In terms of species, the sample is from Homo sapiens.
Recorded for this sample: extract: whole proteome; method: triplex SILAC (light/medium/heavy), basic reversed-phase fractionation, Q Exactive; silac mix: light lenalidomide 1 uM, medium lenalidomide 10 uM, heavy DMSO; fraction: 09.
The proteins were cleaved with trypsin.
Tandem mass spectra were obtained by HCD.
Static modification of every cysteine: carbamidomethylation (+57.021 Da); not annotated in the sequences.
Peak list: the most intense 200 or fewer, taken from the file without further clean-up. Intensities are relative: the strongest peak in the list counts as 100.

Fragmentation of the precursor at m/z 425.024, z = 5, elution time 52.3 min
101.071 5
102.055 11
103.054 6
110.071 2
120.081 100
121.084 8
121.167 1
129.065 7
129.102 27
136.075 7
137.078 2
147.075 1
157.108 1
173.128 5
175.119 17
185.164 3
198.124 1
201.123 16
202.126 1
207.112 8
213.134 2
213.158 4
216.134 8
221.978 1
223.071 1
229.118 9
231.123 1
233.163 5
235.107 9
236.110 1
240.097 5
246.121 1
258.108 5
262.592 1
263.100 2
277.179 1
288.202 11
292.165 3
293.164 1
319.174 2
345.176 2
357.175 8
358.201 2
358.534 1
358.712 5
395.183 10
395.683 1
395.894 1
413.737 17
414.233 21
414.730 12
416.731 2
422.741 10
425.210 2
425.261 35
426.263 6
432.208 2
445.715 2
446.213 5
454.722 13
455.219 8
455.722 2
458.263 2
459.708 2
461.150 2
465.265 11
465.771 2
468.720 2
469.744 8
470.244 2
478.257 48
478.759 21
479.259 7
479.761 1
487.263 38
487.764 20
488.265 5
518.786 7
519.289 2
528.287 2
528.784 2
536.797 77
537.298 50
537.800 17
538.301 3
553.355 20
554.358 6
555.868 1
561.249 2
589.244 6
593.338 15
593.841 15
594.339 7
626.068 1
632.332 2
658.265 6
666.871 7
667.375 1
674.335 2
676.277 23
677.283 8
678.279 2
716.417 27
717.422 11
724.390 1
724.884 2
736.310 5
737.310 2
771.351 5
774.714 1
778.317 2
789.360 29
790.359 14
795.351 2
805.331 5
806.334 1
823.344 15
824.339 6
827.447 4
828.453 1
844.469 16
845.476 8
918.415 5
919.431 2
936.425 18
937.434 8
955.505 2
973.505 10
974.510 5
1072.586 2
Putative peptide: ISKESEDFIVEQYKHLR 99%
Modified residues: none | Backbone bonds with an ion: 13 of 16 | Protein match: DNA replication licensing factor MCM6 (MCM6, Q14566) | Location: 586-602 | Neutral mass: 2120.084 Da | Residues the ladder does not order: I1-S2, K3-E4, S5-E6
Ion assignments: 120.081 (Imm-F) | 536.797 (y8^2) | 537.298 (y8^2 M+1) | 478.257 (y7-H2O^2) | 487.263 (y7^2) | 789.360 (b7) | 716.417 (y5) | 478.759 (y7-H2O^2 M+1) | 414.233 (y6-NH3^2) | 553.355 (y4) | 487.764 (y7^2 M+1) | 936.425 (b8) | 537.800 (y8^2 M+2) | 175.119 (y1) | 844.469 (y6) | 201.123 (b2) | 593.338 (y9^2) | 593.841 (y9^2 M+1) | 790.359 (b7 M+1) | 717.422 (y5 M+1) | 288.202 (y2) | 102.055 (Imm-E) | 395.183 (b7^2) | 422.741 (y6^2) | 229.118 (VE internal) | 235.107 (DF-CO internal) | 357.175 (VEQ internal) | 937.434 (b8 M+1) | 121.084 (Imm-F M+1) | 845.476 (y6 M+1) | 216.134 (SK internal) | 666.871 (y10^2) | 136.075 (Imm-Y) | 594.339 (y9^2 M+2) | 479.259 (y7-H2O^2 M+2) | 554.358 (y4 M+1) | 258.108 (EQ internal) | 771.351 (b7-H2O) | 488.265 (y7^2 M+2) | 240.097 (EQ-H2O internal) | 101.071 (Imm-Q) | 358.712 (y5^2) | 918.415 (b8-H2O) | 173.128 (a2) | 827.447 (y6-NH3) | 213.158 (IV internal) | 538.301 (y8^2 M+3) | 292.165 (YK internal) | 185.164 (IV-CO internal) | 674.335 (b6) | 358.201 (y8^3) | 528.287 (y8-NH3^2) | 432.208 (SKES internal) | 345.176 (SKE internal) | 458.263 (b4) | 213.134 (y3^2) | 468.720 (b8^2) | 459.708 (b8-H2O^2) | 528.784 (y8-NH3^2 M+1) | 1072.586 (y8) | 955.505 (y7-H2O) | 110.071 (Imm-H) | 461.150 (ESED internal) | 263.100 (DF internal) | 137.078 (Imm-Y M+1) | 828.453 (y6-NH3 M+1) | 724.390 (y11^2) | 277.179 (y4^2) | 236.110 (DF-CO internal M+1) | 479.761 (y7-H2O^2 M+3) | 395.683 (b7^2 M+1) | 667.375 (y10^2 M+1) | 198.124 (SK-H2O internal) | 395.894 (y9^3) | 157.108 (y1-H2O) | 358.534 (y8^3 M+1) | 202.126 (b2 M+1)